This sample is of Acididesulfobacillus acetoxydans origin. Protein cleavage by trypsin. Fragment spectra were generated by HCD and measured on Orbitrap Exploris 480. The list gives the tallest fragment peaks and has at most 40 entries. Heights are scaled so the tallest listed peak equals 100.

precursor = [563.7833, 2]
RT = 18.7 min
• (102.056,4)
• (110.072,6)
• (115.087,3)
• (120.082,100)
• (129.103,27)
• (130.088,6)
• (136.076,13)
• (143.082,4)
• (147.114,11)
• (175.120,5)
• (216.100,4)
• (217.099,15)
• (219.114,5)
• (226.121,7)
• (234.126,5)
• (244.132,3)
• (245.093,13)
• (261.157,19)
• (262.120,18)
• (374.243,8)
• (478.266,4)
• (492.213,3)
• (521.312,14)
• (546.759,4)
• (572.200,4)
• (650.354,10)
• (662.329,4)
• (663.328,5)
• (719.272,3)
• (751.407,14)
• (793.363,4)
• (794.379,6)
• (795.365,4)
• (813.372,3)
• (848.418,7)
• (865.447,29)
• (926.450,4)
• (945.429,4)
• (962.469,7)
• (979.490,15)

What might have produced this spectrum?
FNNTEFLNK, probability 99%

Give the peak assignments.
147.114 y1, 261.157 y2, 374.243 y3, 521.312 y4, 650.354 y5, 751.407 y6, 865.447 y7, 979.490 y8, 262.120 b2, 129.103 y1-H2O, 130.088 y1-NH3, 244.132 y2-NH3, 848.418 y7-NH3, 962.469 y8-NH3, 245.093 b2-NH3, 234.126 a2, 216.100 int NT, 492.213 int NTEF, 102.056 imm E, 120.082 imm F

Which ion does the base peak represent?
m/z: 120.082 | Ion: imm F | Description: the immonium ion of phenylalanine

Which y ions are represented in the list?
y1, y2, y3, y4, y5, y6, y7 and y8.